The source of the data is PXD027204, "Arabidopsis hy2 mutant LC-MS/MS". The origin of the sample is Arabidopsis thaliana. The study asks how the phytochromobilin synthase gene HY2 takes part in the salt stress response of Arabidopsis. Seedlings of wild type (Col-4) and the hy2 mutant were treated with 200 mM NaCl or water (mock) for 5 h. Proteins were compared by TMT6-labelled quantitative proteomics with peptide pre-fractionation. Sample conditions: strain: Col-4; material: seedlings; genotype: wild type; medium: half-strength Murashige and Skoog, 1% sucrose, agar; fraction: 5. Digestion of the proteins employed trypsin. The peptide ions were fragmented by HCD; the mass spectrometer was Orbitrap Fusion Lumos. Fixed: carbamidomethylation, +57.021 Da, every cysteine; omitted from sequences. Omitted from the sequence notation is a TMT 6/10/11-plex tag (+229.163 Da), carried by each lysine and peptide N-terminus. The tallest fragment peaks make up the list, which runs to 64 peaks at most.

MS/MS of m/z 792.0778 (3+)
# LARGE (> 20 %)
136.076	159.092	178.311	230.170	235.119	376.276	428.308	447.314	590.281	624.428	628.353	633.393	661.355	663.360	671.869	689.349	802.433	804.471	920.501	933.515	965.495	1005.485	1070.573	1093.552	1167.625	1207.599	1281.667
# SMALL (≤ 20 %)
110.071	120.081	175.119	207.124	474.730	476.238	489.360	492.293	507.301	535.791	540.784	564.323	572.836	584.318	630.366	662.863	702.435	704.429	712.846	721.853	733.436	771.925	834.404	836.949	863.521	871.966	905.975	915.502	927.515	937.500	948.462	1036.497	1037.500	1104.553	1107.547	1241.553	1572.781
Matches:
1) DMNVLYQNPHEAQLLFGR (99%)
Modifications: only the fixed ones | Monoisotopic mass: 2373.2102 Da | Bonds covered: 13 of 17 | Precursor neutral mass: 2373.212 Da
Labelled peaks:
b4: 689.349
b5: 802.433
y8: 933.515
y10: 1167.625
y7: 804.471
b3: 590.281
immonium Y: 136.076
whole tag: 230.170
b6: 965.495
y9: 1070.573
a4: 661.355
b8: 1207.599
b7: 1093.552
internal-PH: 235.119
y11: 1281.667
y10++: 584.318
b10-NH3++: 712.846
y9++: 535.791
immonium H: 110.071
y1: 175.119
immonium F: 120.081
internal-PH-CO: 207.124
y6: 733.436
b6-NH3: 948.462
y4: 492.293
y8-H2O: 915.502
y13: 1572.781
b2: 476.238
a6: 937.500